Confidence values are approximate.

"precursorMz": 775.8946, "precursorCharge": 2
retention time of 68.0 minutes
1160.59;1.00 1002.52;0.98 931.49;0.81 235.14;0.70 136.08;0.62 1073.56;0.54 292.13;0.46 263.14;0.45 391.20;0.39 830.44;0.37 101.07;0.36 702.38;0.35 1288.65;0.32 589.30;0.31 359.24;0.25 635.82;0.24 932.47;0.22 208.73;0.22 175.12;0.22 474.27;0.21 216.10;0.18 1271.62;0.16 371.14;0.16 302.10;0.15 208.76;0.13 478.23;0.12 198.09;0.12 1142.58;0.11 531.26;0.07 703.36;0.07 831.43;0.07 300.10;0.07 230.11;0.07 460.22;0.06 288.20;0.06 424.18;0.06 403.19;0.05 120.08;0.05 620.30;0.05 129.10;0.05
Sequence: VYQSAATQIDDAIR
Reliability: 99%
Not ruled out: none
Formula: C66H107N19O24; Precursor error: +0.7 ppm; Explained intensity: 90%; Bond coverage: 12 of 13; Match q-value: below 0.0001; Organism: Liquorilactobacillus hordei; Order not shown by the fragments: V1-Y2
Assigned peaks: y11 (1160.59); y9 (1002.52); y8 (931.49); a2 (235.14); Imm-Y (136.08); y10 (1073.56); int. YQ (292.13); b2 (263.14); b3 (391.20); y7 (830.44); Imm-Q (101.07); y6 (702.38); y12 (1288.65); y5 (589.30); y3 (359.24); y12-H2O++ (635.82); y1 (175.12); y4 (474.27); int. QS (216.10); y12-NH3 (1271.62); int. DDA (302.10); b4 (478.23); int. QS-H2O (198.09); y11-H2O (1142.58); b5-H2O (531.26); int. TQ (230.11); b4-H2O (460.22); y2 (288.20); b6 (620.30)

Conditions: Label-free proteomics of water kefir lactic acid bacteria (Lactobacillus nagelii and Lactobacillus hordei) grown alone or in co-culture with Saccharomyces cerevisiae, to predict metabolic exchange between bacteria and yeast. Cultures were grown in water kefir medium for 10 h in triplicate; this dataset holds a single-culture L. hordei run. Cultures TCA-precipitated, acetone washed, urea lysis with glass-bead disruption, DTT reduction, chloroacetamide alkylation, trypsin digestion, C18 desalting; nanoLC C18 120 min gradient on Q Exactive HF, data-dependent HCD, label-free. Experimental condition: organism: Liquorilactobacillus hordei; strain: TMW 1.1822; material: whole culture cells; treatment: none (single culture); time: 10 hour; medium: water kefir medium. Enzyme: trypsin. Recorded with HCD fragmentation (instrument: Q Exactive HF).